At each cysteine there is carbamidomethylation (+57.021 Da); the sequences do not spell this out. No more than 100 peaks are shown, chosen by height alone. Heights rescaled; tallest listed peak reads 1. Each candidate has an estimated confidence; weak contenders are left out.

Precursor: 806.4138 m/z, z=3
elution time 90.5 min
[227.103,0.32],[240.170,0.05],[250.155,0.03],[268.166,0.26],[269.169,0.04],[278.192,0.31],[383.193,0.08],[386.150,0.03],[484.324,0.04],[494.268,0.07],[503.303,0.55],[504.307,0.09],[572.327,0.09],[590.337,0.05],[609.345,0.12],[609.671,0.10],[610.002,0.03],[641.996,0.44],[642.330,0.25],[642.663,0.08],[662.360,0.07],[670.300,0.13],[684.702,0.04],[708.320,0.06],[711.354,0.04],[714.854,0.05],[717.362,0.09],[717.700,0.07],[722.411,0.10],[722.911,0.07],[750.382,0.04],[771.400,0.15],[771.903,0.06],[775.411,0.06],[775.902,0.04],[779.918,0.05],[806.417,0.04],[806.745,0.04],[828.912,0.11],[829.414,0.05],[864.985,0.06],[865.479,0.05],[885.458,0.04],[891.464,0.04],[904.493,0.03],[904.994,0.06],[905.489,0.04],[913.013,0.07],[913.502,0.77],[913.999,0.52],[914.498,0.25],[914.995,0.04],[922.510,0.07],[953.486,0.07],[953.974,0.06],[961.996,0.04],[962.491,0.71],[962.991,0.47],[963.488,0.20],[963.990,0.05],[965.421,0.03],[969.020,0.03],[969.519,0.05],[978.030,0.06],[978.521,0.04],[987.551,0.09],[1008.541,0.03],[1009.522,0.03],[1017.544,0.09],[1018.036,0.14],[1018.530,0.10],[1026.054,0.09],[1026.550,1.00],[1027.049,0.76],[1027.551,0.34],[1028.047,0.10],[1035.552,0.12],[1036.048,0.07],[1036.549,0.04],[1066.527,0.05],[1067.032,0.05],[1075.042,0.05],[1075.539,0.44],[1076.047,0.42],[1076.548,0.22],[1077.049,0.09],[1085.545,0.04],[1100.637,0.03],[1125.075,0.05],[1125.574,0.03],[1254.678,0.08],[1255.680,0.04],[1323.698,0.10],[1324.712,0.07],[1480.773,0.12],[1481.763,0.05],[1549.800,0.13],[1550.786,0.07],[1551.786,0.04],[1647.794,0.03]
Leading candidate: APVPEPGLDLSLSPR(+6.02)PDS(+79.97)PQPR(+6.02)
Posterior probability: 99%
Modifications: a heavy SILAC label on R15, phosphorylation on S18 and a heavy SILAC label on R22 | Elemental formula: C90[13C]12H166N29O36P | Theoretical neutral mass: 2416.2190 Da | Precursor mass error: +0.2 ppm | Explained intensity: 73% | Cleavages seen: 10 of 21 | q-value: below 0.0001 | From protein: Protein phosphatase 1 regulatory subunit 35 (PPP1R35, Q8TAP8) | Neutral mass: 2416.220 Da
Matched peaks: 227.10 internal PE, 240.17 a3, 250.16 b3-H2O, 268.17 b3, 269.17 b3 13C, 278.19 y2, 383.19 internal PGLD, 494.27 b5, 503.30 y4, 504.31 y4 13C, 572.33 y5-H3PO4, 670.30 y5, 714.85 y12(2+), 717.36 y19(3+), 717.70 y19(3+) 13C, 722.41 y13-H3PO4(2+), 722.91 y13-H3PO4(2+) 13C, 750.38 y20(3+), 771.40 y13(2+), 771.90 y13(2+) 13C, 779.92 y14-H3PO4(2+), 806.42 p(3+), 806.75 p(3+) 13C, 828.91 y14(2+), 829.41 y14(2+) 13C, 864.99 y16-H3PO4(2+), 885.46 y15(2+), 913.50 y17-H3PO4(2+), 914.00 y17-H3PO4(2+) 13C, 914.50 y17-H3PO4(2+) 13C2, 915.00 y17-H3PO4(2+) 13C3, 953.49 y17-H2O(2+), 953.97 y17-NH3(2+), 962.49 y17(2+), 962.99 y17(2+) 13C, 963.49 y17(2+) 13C2, 963.99 y17(2+) 13C3, 978.03 y18-H3PO4(2+), 1026.55 y19-H3PO4(2+), 1027.05 y19-H3PO4(2+) 13C, 1027.55 y19-H3PO4(2+) 13C2, 1028.05 y19-H3PO4(2+) 13C3, 1066.53 y19-H2O(2+), 1067.03 y19-H2O(2+) 13C, 1075.54 y19(2+), 1076.05 y19(2+) 13C, 1076.55 y19(2+) 13C2, 1077.05 y19(2+) 13C3, 1125.08 y20(2+), 1125.57 y20(2+) 13C

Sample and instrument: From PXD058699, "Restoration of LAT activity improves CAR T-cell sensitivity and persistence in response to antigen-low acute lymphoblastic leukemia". Taxonomy: Homo sapiens. Conditions of this sample: strain: Jurkat (CD22BBz CAR clone) co-incubated with NALM6; material: cells; time: 15 min co-incubation; extract: phosphopeptides (TiO2 and Fe-NTA enrichment); fraction: high pH fraction 5. Enzyme used for proteolysis: trypsin. The measurements used Q Exactive HF-X as the mass spectrometer and HCD for fragmentation.